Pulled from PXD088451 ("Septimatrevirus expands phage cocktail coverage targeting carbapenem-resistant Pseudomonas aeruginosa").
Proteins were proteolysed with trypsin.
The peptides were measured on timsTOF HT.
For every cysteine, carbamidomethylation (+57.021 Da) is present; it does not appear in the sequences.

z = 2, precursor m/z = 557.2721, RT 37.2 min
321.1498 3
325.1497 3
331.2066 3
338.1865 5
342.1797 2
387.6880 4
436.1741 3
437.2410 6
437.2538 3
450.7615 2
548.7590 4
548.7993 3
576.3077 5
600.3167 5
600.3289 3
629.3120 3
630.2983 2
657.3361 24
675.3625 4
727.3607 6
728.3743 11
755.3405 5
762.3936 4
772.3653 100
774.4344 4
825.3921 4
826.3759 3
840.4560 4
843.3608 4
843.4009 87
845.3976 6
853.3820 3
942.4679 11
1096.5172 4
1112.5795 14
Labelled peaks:
- 772.3653: y6
- 843.4009: y7
- 657.3361: y5
- 942.4679: y8
- 600.3167: y4
- 755.3405: y6-NH3
- 338.1865: y2
- 548.7590: parent-NH3++
- 437.2538: y3
- 325.1497: b4-NH3
- 826.3759: y7-NH3
- 321.1498: y2-NH3
- 342.1797: b4
Suggested sequence: GNVAN(+0.98)GYVYR
How sure: 99%
Molecular formula: C49H72N14O16
Theoretical neutral mass: 1112.5251 Da
Precursor mass error: +4.1 ppm
Intensity explained: 72%
Bonds covered: 7 of 9
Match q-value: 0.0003
Neutral mass: 1112.530 Da